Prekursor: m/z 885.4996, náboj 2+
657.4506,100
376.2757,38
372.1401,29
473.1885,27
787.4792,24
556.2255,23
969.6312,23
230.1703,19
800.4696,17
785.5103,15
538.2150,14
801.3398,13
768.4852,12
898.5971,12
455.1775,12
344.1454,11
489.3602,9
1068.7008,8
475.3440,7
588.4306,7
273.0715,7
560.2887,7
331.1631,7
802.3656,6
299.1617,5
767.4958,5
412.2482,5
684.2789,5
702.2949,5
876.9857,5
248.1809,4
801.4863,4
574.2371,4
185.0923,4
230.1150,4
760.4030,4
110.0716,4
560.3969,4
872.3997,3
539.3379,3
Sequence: [TMT6plex]-SQDTVLMNLYK[TMT6plex]
Probability correct: 90%
Modifications: a TMT 6/10/11-plex tag on the N-terminus and a TMT 6/10/11-plex tag on K11
Chemical formula: C73[13C]8H134N16[15N]2O23S
Calculated mass: 1768.9799 Da
Matched intensity: 15%
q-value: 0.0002
Species: Rattus norvegicus
Order taken from the database: S1-D3, T4-V5, L6-L9
Ion assignments: cleaved tag (230.1703); y1 (376.2757); y2 (539.3379); b3 (560.2887); b5 (760.4030); precursor-NH3++ (876.9857)

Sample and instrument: The biological material was derived from Rattus norvegicus. Sample conditions: material: adenohypophysis; multiplexed conditions: negative control and GnRH (gonadorelin) treated. The proteins had been digested by trypsin. Instrument = Q Exactive HF; fragmentation = HCD.